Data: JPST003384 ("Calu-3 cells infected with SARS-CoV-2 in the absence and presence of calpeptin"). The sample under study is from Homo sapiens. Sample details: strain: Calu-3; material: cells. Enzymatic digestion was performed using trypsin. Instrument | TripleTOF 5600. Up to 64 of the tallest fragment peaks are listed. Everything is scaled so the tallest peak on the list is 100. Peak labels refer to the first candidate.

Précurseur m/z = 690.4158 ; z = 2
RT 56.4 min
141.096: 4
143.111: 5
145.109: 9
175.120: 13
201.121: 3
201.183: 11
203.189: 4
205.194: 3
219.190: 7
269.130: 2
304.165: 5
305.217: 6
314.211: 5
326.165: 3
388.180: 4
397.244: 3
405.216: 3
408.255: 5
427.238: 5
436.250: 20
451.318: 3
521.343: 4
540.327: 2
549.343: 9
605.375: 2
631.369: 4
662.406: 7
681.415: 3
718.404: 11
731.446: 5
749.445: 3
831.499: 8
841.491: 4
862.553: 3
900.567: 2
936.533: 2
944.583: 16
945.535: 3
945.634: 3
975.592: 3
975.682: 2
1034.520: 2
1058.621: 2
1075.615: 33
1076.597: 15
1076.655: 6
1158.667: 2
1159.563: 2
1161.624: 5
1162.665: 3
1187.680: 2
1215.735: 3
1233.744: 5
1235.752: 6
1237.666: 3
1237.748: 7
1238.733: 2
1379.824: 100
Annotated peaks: 175.120 (y1) | 304.165 (y2) | 405.216 (y3) | 631.369 (y5) | 718.404 (y6) | 831.499 (y7) | 944.583 (y8) | 436.250 (b1) | 549.343 (b2) | 749.445 (b4) | 862.553 (b5) | 1076.655 (b7) | 388.180 (y3-NH3) | 731.446 (b4-H2O) | 1187.680 (b8-H2O) | 408.255 (a1) | 521.343 (a2) | 681.415 (p-H2O++) | 1379.824 (p) | 314.211 (int(LIS))
Candidate: (+304.21)-MLISILTER - 0.99
Modifications: an iTRAQ 8-plex tag on the N-terminus; Formula: C54[13C]7H110N15[15N]O17S; Theoretical neutral mass: 1378.8161 Da; Mass error: +0.7 ppm; Matched intensity: 55%; Protein: Annexin A3 (ANXA3, P12429); Protein's organism: Homo sapiens; Observed mass: 1378.817 Da; Stretches of unproven order: none